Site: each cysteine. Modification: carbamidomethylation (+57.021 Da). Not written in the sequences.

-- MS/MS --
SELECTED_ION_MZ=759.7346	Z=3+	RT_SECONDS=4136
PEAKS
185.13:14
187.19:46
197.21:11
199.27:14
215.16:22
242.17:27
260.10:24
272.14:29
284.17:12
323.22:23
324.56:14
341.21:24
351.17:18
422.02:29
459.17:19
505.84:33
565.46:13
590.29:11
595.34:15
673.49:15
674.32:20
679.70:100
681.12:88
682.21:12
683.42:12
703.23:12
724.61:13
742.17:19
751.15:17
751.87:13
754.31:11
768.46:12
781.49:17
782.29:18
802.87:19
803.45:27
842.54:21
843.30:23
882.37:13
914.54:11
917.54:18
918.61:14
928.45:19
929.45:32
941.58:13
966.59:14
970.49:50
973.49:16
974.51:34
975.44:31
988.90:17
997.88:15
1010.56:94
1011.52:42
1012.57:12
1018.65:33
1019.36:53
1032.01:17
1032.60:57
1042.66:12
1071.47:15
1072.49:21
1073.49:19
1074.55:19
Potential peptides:
  TLSGAQDPFPGPVPAPLEEARK (0.90)
PTMs: none
Calculated monoisotopic mass: 2276.1801 Da
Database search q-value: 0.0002
Species: Mus musculus
Precursor neutral mass: 2276.182 Da
Stretches of unproven order: T1-L2, G4-D7, P8-F9, P10-G11, P12-V13, P14-A15, P16-K22
Marked peaks: 187.19 = a2, 197.21 = b2-H2O, 215.16 = b2, 284.17 = b3-H2O, 341.21 = b4-H2O, 422.02 = y7++ or y12+++, 505.84 = y9++, 673.49 = b7, 681.12 = y13++, 802.87 = y15++, 842.54 = y7, 917.54 = b9, 988.90 = y19++, 1010.56 = y9, 1011.52 = y9 iso1, 1032.01 = y20++, 1071.47 = b11

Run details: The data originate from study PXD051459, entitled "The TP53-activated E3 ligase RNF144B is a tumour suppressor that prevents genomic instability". In terms of species, the sample is from Mus musculus. Digestion of the proteins employed trypsin. MS instrument: Orbitrap Eclipse | fragmentation: HCD. Fragment tolerance: 0.5 m/z.